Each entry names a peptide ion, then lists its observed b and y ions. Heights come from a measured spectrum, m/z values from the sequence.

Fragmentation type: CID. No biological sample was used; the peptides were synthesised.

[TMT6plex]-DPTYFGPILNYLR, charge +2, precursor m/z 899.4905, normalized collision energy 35
"345.197","54" = b_1|"451.266","2" = y_3|"543.298","6" = b_3|"546.814","2" = y_9^2|"565.309","4" = y_4|"678.393","15" = y_5|"678.869","2" = y_11^2|"706.361","19" = b_4|"727.396","3" = y_12^2|"853.429","24" = b_5|
"888.530","9" = y_7|"910.451","12" = b_6|"945.552","34" = y_8|"1007.504","1" = b_7|"1092.620","31" = y_9|"1120.588","12" = b_8|"1233.672","8" = b_9|"1255.683","11" = y_10|"1347.715","4" = b_10|"1356.731","3" = y_11|
"1453.784","100" = y_12|"1510.778","3" = b_11|"1623.862","5" = b_12

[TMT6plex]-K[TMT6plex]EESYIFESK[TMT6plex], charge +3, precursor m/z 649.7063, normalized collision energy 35
"294.218","2" = b_1^2|"358.739","10" = b_2^2|"376.276","8" = y_1|"423.260","24" = b_3^2|"463.308","38" = y_2|"466.776","30" = b_4^2|"548.308","100" = b_5^2|"587.428","2" = b_1|"592.350","30" = y_3|"604.850","44" = b_6^2|
"678.384","21" = b_7^2|"716.471","1" = b_2|"739.419","61" = y_4|"742.906","22" = b_8^2|"786.422","9" = b_9^2|"845.513","2" = b_3|"852.503","14" = y_5|"932.545","3" = b_4|"1015.566","4" = y_6|"1095.609","6" = b_5|
"1102.598","5" = y_7|"1208.693","4" = b_6|"1231.641","2" = y_8|"1484.804","1" = b_8

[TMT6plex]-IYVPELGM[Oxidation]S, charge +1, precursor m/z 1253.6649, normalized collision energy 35
"506.318","37" = b_2|"605.386","100" = b_3|"649.286","37" = y_6|"702.439","1" = b_4|"748.355","5" = y_7|"831.481","32" = b_5|"911.418","5" = y_8|"944.565","46" = b_6|"1001.587","19" = b_7|"1148.622","21" = b_8

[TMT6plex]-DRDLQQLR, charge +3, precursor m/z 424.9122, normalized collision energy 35
"175.119","28" = y_1|"251.153","23" = b_2^2|"272.664","28" = y_4^2|"288.203","14" = y_2|"308.666","71" = b_3^2|"329.206","3" = y_5^2|"345.197","21" = b_1|"365.208","8" = b_4^2|"386.719","2" = y_6^2|"416.262","35" = y_3|
"429.238","11" = b_5^2|"464.770","26" = y_7^2|"493.267","100" = b_6^2|"501.298","9" = b_2|"544.320","26" = y_4|"549.809","53" = b_7^2|"616.325","3" = b_3|"657.404","32" = y_5|"729.409","2" = b_4|"772.431","6" = y_6|
"857.468","2" = b_5|"985.526","2" = b_6

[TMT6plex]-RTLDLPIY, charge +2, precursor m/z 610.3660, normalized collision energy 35
"182.081","1" = y_1|"295.165","3" = y_2|"358.219","66" = b_4^2|"386.271","3" = b_1|"392.218","16" = y_3|"414.761","20" = b_5^2|"463.287","84" = b_6^2|"487.319","5" = b_2|"505.302","53" = y_4|"519.829","100" = b_7^2|
"600.403","2" = b_3|"715.430","58" = b_4|"828.514","24" = b_5|"1038.651","5" = b_7

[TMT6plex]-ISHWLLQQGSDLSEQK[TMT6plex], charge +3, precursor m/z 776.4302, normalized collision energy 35
"343.254","9" = b_1|"360.708","1" = y_4^2|"376.276","39" = y_1|"377.216","28" = b_4^2|"417.250","1" = y_5^2|"430.286","4" = b_2|"433.758","46" = b_5^2|"490.300","41" = b_6^2|"504.334","42" = y_2|"518.280","1" = y_7^2|
"546.790","6" = y_8^2|"554.329","57" = b_7^2|"567.345","27" = b_3|"610.820","12" = y_9^2|"618.359","59" = b_8^2|"633.377","45" = y_3|"646.869","47" = b_9^2|"674.849","12" = y_10^2|"690.385","20" = b_10^2|"720.409","100" = y_4|
"731.391","23" = y_11^2|"747.899","81" = b_11^2|"753.424","26" = b_4|"787.933","3" = y_12^2|"804.441","51" = b_12^2|"833.493","35" = y_5|"847.957","26" = b_13^2|"866.509","33" = b_5|"880.973","7" = y_13^2|"912.478","31" = b_14^2|
"948.520","22" = y_6|"949.502","11" = y_14^2|"976.507","51" = b_15^2|"979.593","36" = b_6|"993.018","27" = y_15^2|"1035.552","19" = y_7|"1092.573","49" = y_8|"1107.651","18" = b_7|"1220.632","15" = y_9|"1235.710","6" = b_8|
"1292.731","1" = b_9|"1348.691","6" = y_10|"1461.775","4" = y_11|"1494.790","2" = b_11

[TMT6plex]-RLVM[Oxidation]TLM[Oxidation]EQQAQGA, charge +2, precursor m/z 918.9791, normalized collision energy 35
"598.424","9" = b_3|"682.367","9" = b_9^2|"731.332","36" = y_7|"745.459","9" = b_4|"746.397","27" = b_10^2|"781.915","45" = b_11^2|"846.507","100" = b_5|"874.455","64" = b_13^2|"878.367","55" = y_8|"959.591","9" = b_6

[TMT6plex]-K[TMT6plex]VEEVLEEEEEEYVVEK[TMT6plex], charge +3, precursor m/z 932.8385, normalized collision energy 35
"376.276","23" = y_1|"408.273","3" = b_3^2|"587.428","2" = b_1|"815.539","3" = b_3|"866.518","43" = y_5|"944.582","2" = b_4|"995.561","19" = y_6|"1043.650","5" = b_5|"1047.530","81" = b_13^2|"1097.064","100" = b_14^2|
"1124.604","15" = y_7|"1146.599","52" = b_15^2|"1156.734","5" = b_6|"1211.120","32" = b_16^2|"1253.646","9" = y_8|"1285.777","5" = b_7|"1382.689","5" = y_9|"1414.819","4" = b_8|"1511.731","4" = y_10|"1543.862","3" = b_9|
"1640.774","2" = y_11|"1672.905","2" = b_10|"1753.858","1" = y_12|"1801.947","1" = b_11

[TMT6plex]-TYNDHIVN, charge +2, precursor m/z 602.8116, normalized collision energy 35
"232.129","2" = y_2|"430.709","46" = b_5^2|"482.272","2" = y_4|"487.251","66" = b_6^2|"536.785","100" = b_7^2|"723.351","8" = b_4|"860.410","11" = b_5|"973.494","6" = b_6

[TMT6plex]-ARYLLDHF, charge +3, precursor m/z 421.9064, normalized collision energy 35
"166.086","11" = y_1|"229.158","3" = b_2^2|"303.145","3" = y_2|"367.232","26" = b_4^2|"481.287","100" = b_6^2|"531.256","1" = y_4|"549.817","92" = b_7^2

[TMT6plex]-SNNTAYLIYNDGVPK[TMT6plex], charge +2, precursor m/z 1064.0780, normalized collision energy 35
"376.276","6" = y_1|"431.245","1" = b_2|"473.328","100" = y_2|"545.288","4" = b_3|"572.397","2" = y_3|"629.418","46" = y_4|"646.336","9" = b_4|"717.373","16" = b_5|"744.445","6" = y_5|"858.488","8" = y_6|
"880.436","28" = b_6|"993.520","37" = b_7|"1021.552","24" = y_7|"1106.604","39" = b_8|"1134.636","11" = y_8|"1247.720","9" = y_9|"1269.668","13" = b_9|"1383.711","6" = b_10|"1410.783","7" = y_10|"1481.820","10" = y_11|
"1498.738","48" = b_11|"1555.759","8" = b_12|"1582.868","2" = y_12|"1654.827","39" = b_13